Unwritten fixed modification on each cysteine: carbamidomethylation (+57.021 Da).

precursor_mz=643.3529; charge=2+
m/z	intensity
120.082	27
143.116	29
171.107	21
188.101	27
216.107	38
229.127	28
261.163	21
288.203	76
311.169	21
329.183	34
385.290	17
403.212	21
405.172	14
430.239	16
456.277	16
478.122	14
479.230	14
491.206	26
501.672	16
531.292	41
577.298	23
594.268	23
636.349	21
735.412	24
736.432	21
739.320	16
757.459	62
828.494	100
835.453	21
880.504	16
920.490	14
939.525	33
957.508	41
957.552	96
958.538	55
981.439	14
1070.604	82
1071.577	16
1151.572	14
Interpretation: NTLEALLQDLR
Confidence: 0.99
Backbone bonds with an ion: 5 of 10 | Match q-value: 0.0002
Identified fragments: 288.203 [y2]; 531.292 [y4]; 757.459 [y6]; 828.494 [y7]; 957.552 [y8]; 329.183 [b3]; 939.525 [y8-H2O]; 311.169 [b3-H2O]; 188.101 [a2]

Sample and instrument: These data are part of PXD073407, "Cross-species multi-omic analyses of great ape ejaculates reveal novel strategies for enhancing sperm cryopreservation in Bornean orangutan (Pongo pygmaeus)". Species in the dataset: Pan troglodytes and Pongo pygmaeus. Recorded for this sample: material: sperm cells. Cleaved with trypsin. Which instrument? Orbitrap Fusion.